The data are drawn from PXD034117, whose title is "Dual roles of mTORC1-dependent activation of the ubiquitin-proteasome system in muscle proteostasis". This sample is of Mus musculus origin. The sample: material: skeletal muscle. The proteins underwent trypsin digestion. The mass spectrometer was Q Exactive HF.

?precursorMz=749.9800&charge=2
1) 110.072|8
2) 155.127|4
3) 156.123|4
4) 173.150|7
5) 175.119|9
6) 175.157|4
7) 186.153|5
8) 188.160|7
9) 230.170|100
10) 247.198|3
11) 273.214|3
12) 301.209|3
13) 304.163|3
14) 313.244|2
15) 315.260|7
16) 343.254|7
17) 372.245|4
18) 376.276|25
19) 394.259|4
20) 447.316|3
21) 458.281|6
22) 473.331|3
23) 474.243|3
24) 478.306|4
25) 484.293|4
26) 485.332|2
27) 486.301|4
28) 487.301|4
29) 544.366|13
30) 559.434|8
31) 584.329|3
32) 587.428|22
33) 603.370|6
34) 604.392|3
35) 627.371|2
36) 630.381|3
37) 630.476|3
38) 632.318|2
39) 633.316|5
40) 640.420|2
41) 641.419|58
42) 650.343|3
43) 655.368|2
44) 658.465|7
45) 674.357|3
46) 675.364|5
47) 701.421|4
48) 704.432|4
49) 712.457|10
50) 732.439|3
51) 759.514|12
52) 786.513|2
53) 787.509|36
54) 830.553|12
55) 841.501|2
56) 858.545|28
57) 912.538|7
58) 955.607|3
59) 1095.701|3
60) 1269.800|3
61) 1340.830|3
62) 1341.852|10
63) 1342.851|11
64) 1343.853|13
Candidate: [TMT6plex]-K[TMT6plex]AEAPPAK[TMT6plex]
ID confidence: good, 90%
Chemical formula: C60[13C]12H122N13[15N]3O17
Backbone bonds with an ion: 7 of 7
Protein: Titin (Ttn, A2ASS6)
Position in protein: 11222-11229
Measured neutral mass: 1497.945 Da
Residues whose order the peaks leave open: none
Assignments:
230.170 intact tag
376.276 y1
447.316 y2
478.306 b5^2
544.366 y3
559.434 a1
587.428 b1
630.476 a2
641.419 y4
658.465 b2
712.457 y5
759.514 a3
787.509 b3
830.553 a4
841.501 y6
858.545 b4
912.538 y7
955.607 b5